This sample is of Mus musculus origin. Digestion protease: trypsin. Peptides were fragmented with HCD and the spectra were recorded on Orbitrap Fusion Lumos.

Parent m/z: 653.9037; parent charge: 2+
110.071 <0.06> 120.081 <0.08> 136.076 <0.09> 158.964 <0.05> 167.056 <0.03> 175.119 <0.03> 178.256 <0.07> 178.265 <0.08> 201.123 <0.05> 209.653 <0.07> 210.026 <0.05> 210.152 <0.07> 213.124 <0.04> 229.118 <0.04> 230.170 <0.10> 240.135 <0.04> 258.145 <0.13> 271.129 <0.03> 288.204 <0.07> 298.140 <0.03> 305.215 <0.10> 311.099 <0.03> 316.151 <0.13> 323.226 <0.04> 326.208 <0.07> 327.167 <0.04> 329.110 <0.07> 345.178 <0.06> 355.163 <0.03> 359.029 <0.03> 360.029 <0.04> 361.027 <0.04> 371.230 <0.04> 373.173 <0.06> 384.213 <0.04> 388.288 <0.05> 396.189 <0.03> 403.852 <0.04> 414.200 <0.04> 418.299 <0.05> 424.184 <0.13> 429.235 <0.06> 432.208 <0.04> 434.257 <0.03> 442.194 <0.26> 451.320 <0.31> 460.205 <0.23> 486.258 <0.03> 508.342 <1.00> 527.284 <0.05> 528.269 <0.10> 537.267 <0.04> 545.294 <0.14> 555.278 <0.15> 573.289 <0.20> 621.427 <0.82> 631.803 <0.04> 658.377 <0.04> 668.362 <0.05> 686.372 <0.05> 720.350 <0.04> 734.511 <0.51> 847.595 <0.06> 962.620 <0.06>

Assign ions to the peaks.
{"508.342": "y2", "621.427": "y3", "734.511": "y4", "451.320": "y1", "442.194": "b5-H2O", "460.205": "b5", "573.289": "b6", "555.278": "b6-H2O", "545.294": "a6", "258.145": "b3", "316.151": "int(LSD)", "305.215": "intact tag", "847.595": "y5", "373.173": "int(GLSD)", "962.620": "y6", "345.178": "b4", "429.235": "int(LSDI)", "686.372": "b7", "201.123": "int(LS)", "668.362": "b7-H2O", "327.167": "b4-H2O", "229.118": "int(DI)", "432.208": "a5", "658.377": "a7", "240.135": "b3-H2O", "298.140": "int(LSD-H2O)"}

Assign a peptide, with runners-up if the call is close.
SGLSDIILGK(tmtpro) (90%)